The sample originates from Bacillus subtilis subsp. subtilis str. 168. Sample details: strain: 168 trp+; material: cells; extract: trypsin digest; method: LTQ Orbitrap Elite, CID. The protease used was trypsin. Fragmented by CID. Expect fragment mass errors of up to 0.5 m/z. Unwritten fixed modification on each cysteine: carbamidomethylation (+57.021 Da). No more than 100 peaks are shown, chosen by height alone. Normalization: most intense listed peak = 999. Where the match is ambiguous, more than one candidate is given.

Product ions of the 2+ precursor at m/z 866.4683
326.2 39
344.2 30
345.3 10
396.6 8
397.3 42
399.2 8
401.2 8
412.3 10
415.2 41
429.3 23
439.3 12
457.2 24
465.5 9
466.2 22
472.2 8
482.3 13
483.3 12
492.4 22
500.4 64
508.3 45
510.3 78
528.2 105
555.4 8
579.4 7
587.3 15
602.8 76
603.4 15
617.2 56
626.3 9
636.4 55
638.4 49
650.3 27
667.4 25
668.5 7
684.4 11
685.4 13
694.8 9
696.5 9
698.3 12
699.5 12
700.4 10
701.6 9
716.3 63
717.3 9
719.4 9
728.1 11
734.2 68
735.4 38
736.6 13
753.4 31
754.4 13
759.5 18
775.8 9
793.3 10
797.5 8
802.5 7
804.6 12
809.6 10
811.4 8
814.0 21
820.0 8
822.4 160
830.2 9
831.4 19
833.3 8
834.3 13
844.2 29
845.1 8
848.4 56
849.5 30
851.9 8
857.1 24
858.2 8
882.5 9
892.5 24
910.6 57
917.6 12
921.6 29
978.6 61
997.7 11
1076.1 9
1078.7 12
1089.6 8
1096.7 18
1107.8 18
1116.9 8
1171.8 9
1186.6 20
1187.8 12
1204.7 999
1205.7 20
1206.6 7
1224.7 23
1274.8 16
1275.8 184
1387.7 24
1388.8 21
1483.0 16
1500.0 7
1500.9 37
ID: LTEIAPEGVSVQYIGR (0.99)
Modifications: none | Chemical formula: C77H126N20O25 | Intensity explained: 63% | Cleavages seen: 9 of 15 | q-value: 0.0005 | Organism: Bacillus subtilis | Measured neutral mass: 1730.922 Da | Order taken from the database: L1-E3, P6-E7, S10-V11, I14-R16
Fragment annotation: [(326.2, "b3-H2O"), (344.2, "b3"), (429.3, "a4"), (457.2, "b4"), (500.4, "a5"), (508.3, "y4"), (510.3, "b5-H2O"), (528.2, "b5"), (602.8, "y11++"), (636.4, "y5"), (638.4, "y12++"), (822.4, "y7"), (892.5, "b9-H2O"), (910.6, "b9"), (921.6, "y8"), (978.6, "y9"), (1186.6, "y11-H2O"), (1187.8, "y11-H2O 13C"), (1204.7, "y11"), (1205.7, "y11 13C"), (1224.7, "b12"), (1275.8, "y12"), (1387.7, "b13")]